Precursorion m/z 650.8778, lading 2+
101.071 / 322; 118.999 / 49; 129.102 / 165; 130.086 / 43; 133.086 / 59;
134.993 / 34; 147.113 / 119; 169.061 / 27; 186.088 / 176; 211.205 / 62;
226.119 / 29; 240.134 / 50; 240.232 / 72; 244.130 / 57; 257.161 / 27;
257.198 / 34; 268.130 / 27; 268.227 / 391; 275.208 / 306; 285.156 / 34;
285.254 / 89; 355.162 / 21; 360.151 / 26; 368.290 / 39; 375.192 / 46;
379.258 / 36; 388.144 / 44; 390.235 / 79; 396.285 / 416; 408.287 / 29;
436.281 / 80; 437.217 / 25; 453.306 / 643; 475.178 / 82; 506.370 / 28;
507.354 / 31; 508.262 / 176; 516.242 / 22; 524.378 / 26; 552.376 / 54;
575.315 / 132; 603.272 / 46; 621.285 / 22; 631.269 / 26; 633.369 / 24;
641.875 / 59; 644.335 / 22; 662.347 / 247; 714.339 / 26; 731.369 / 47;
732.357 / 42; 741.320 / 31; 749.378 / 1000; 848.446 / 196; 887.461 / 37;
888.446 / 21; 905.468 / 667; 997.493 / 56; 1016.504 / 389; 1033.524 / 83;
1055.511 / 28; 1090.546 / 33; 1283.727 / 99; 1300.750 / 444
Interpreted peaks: 147.11 [y1], 275.21 [y2], 390.24 [y3], 575.32 [y5], 662.35 [y6], 749.38 [y7], 375.19 [y7(2+)], 848.45 [y8], 905.47 [y9], 1033.52 [y10], 268.23 [b1], 396.29 [b2], 453.31 [b3], 552.38 [b4], 129.10 [y1-H2O], 130.09 [y1-NH3], 257.20 [y2-H2O], 644.34 [y6-H2O], 731.37 [y7-H2O], 732.36 [y7-NH3], 887.46 [y9-H2O], 888.45 [y9-NH3], 1016.50 [y10-NH3], 508.26 [y10-H2O(2+)], 379.26 [b2-NH3], 436.28 [b3-NH3], 240.23 [a1], 368.29 [a2], 524.38 [a4], 641.88 [p-H2O(2+)], 1300.75 [p], 186.09 [int(QG)], 244.13 [int(DK)], 285.16 [int(QGV)], 360.15 [int(SSGQ)], 388.14 [int(SGQD)], 101.07 [imm Q]
Candidates: {"[Myristoyl]-GQGVSSGQDKK": "90%"}
Molecular formula: C57H101N15O19
Calculated mass: 1299.7398 Da
Explained intensity: 86%
Bonds covered: 9 of 10
From protein: 26S proteasome regulatory subunit 4 homolog (RPT2, P40327)
Taxon: Saccharomyces cerevisiae
Observed mass: 1299.741 Da

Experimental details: The study covers Chlamydomonas reinhardtii and Saccharomyces cerevisiae. Recorded for this sample: material: cell lysate; medium: full medium with 2% glucose; extract: GFP-Trap co-immunoprecipitation, on-bead tryptic digest. The proteins had been digested by trypsin. Instrument used: Q Exactive HF. Fragment m/z values are singly charged equivalents where a charge could be assigned, and as recorded otherwise.